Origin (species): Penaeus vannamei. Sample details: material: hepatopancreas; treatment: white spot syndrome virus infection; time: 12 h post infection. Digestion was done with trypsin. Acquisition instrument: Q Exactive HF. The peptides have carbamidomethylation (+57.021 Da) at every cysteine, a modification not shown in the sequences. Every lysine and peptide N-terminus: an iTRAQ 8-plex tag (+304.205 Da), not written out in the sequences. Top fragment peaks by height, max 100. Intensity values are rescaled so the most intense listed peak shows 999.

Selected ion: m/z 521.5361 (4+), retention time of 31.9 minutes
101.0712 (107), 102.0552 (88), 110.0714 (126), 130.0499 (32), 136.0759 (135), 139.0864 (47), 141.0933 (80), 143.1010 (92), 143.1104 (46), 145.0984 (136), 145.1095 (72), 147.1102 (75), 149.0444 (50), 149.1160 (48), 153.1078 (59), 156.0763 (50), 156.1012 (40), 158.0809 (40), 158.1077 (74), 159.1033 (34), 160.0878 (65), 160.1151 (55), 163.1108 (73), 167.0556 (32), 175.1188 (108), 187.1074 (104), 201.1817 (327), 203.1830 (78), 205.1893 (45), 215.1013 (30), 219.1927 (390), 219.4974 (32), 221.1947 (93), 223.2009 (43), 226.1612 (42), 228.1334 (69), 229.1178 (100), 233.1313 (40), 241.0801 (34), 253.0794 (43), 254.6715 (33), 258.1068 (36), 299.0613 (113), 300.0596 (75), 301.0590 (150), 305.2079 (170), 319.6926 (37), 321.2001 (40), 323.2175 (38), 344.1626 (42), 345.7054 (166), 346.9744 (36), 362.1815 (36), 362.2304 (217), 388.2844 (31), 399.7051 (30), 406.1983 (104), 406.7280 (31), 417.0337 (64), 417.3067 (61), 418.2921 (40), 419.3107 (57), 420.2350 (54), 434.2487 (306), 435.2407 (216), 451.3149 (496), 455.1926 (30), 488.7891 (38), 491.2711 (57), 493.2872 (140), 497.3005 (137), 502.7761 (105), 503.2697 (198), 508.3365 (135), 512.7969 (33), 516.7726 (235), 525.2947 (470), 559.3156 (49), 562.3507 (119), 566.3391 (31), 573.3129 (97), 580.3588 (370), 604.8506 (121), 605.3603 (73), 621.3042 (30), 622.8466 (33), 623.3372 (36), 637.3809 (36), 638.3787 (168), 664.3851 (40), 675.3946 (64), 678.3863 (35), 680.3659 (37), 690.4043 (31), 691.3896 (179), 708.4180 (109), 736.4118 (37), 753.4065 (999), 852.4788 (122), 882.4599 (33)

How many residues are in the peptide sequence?
The peptide has 14 residues.

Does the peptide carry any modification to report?
None to report.

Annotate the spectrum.
451.3149 (y1 +K), 226.1612 (y1++), 508.3365 (y2 +G), 254.6715 (y2++), 637.3809 (y3 +E), 420.2350 (b1 +D), 491.2711 (b2 +A), 675.3946 (b4 +IA), 406.7280 (b5++ +H), 435.2407 (b6++ +G), 516.7726 (b7++ +Y), 573.3129 (b8++ +I), 622.8466 (b9++ +V), 680.3659 (b10++ +D), 102.0552 (imm(E)), 110.0714 (imm(H)), 136.0759 (imm(Y)), 305.2079 (cleaved tag)

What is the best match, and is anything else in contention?
* DAIAHGYIVDSEGK (99%)

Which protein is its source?
Hemocyanin (A0A1Y0DT76), residues 312 to 325 (shared; other genes: 4).

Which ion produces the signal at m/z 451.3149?
m/z 451.3149 = y1; the last residue (K), charge 1+.

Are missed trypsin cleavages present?
No, none.